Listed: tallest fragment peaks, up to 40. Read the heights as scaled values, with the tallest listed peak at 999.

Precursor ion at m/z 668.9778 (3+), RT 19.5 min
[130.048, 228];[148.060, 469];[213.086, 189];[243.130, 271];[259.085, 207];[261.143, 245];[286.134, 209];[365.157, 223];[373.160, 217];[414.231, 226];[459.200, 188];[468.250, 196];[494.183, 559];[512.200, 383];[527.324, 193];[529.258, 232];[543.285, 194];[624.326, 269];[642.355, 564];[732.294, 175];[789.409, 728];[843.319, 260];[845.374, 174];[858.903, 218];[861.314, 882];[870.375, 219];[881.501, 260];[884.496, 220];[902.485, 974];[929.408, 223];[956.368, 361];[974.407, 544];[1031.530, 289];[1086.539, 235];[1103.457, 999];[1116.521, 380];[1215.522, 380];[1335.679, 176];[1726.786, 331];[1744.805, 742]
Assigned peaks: 148.060 [y1 +E], 261.143 [y2 +I], 789.409 [y7], 902.485 [y8 +I], 1031.530 [y9 +E], 861.314 [b8], 974.407 [b9 +L], 1103.457 [b10 +E], 1744.805 [b16], 130.048 [y1-H2O], 243.130 [y2-H2O], 512.200 [b5-H2O], 956.368 [b9-H2O], 1726.786 [b16-H2O]
Proposed sequence: EPSSEESDLEIDKEGVIE 90%
Theoretical neutral mass: 2003.9059 Da
Explained intensity: 53%
Precursor neutral mass: 2003.912 Da

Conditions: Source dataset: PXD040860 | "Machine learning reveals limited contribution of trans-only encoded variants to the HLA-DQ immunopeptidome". The sample originates from Homo sapiens. Note that the peptides were measured with no protease digestion. The instrument used was TripleTOF 5600.